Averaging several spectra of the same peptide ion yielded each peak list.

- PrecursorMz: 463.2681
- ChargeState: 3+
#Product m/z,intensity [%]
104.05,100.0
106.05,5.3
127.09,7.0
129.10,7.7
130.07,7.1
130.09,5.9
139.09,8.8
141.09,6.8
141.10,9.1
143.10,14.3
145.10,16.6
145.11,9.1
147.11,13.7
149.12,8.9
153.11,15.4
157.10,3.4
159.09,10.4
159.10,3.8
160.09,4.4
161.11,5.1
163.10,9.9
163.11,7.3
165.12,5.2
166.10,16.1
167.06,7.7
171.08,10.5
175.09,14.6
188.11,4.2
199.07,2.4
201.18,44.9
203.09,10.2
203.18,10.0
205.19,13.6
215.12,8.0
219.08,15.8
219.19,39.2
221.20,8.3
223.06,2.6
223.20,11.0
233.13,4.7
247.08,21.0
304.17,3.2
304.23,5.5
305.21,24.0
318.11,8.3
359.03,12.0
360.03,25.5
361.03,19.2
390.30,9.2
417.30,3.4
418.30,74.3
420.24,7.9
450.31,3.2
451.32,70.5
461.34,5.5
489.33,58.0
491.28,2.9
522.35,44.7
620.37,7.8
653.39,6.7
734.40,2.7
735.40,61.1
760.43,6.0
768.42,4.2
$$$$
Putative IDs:
1. (+304.21)-LAMDMAK(+304.21) 99%
PTMs: an iTRAQ 8-plex tag on the N-terminus and an iTRAQ 8-plex tag on K7
Formula: C46[13C]14H106N14[15N]2O16S2
Theoretical neutral mass: 1386.7825 Da
Backbone bonds with an ion: 6 of 6
Protein match: Fructoselysine 3-epimerase (frlC, P45541)
Location: 94-100
Species: Escherichia coli
Residues the ladder does not order: none
Ion assignments: imm(M) 104.05, internal AM-CO 175.09, internal AM 203.09, internal MD-CO 219.08, internal MD 247.08, tag ion 305.21, internal AMD 318.11, a1 390.30, b1 418.30, y1 451.32, a2 461.34, b2 489.33, y2 522.35, b3 620.37, y3 653.39, b4 735.40, y4 768.42

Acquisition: Source organism: Escherichia coli. Fragmentation technique: HCD.